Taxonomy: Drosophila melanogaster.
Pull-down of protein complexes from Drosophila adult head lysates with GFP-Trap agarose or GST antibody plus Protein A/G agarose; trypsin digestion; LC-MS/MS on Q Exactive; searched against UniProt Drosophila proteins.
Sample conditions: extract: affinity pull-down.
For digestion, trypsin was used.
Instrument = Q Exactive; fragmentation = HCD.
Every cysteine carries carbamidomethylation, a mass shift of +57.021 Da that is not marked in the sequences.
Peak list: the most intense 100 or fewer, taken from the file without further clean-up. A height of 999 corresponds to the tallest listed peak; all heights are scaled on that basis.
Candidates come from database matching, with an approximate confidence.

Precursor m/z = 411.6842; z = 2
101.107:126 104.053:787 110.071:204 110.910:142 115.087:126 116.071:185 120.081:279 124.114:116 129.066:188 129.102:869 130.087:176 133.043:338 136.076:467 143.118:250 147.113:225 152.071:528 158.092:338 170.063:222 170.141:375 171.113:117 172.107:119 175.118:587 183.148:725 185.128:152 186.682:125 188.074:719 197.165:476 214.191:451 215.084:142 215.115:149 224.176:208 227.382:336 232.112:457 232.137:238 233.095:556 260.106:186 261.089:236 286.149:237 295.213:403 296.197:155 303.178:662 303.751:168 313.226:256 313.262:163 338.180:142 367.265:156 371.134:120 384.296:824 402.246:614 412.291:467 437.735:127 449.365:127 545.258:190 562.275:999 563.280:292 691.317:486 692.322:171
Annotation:
175.118: y1
232.137: y2
303.178: y3
402.246: y4
562.275: y5
691.317: y6
261.089: b2
158.092: y1-17
215.115: y2-17
286.149: y3-17
233.095: a2
104.053: M immonium
133.043: C(cam) immonium
563.280: y5 13C
692.322: y6 13C
Proposed peptide: MECVAGR, 0.99
Formula: C31H55N11O11S2 | Precursor error: +1.8 ppm | Matched intensity: 36% | Order not fixed by the main ion series: none